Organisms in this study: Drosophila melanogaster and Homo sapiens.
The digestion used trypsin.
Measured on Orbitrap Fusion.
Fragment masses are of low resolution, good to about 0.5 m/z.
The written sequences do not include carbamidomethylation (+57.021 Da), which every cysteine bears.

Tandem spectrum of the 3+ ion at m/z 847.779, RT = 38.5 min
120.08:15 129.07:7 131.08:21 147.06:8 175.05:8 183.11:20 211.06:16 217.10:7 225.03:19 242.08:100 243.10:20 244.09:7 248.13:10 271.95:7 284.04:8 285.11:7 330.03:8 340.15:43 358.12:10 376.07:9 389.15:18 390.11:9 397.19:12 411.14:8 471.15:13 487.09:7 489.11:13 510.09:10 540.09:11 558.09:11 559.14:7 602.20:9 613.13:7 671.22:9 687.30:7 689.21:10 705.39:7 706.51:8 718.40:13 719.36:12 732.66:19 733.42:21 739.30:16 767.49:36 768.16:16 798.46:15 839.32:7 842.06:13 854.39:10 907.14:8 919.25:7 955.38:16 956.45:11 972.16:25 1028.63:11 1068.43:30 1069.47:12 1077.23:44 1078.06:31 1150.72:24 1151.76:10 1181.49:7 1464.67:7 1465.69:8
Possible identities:
1. IQFPIEMSMPWILTDHILQTK (99%)
PTMs: none | Chemical formula: C118H185N27O31S2 | Calculated monoisotopic mass: 2540.3171 Da | Neutral mass: 2540.315 Da | Order not fixed by the main ion series: I1-Q2, E6-S8, P10-W11
Labelled peaks: [(147.06, "y1 +K"), (248.13, "y2 +T"), (376.07, "y3 +Q"), (489.11, "y4 +L"), (602.20, "y5 +I"), (739.30, "y6 +H"), (854.39, "y7 +D"), (955.38, "y8 +T"), (1068.43, "y9 +L"), (1181.49, "y10 +I"), (1464.67, "y12 +PW"), (732.66, "y12^2"), (798.46, "y13^2 +M"), (972.16, "y16^2 +EMS"), (1028.63, "y17^2 +I"), (718.40, "y18^3 +P"), (1150.72, "y19^2 +F"), (767.49, "y19^3"), (242.08, "b2 +IQ"), (389.15, "b3 +F"), (129.07, "y1-H2O"), (358.12, "y3-H2O"), (471.15, "y4-H2O"), (225.03, "b2-NH3"), (1077.23, "y18^2 or b9"), (120.08, "F immonium"), (956.45, "y8 13C"), (1069.47, "y9 13C"), (1465.69, "y12 13C")]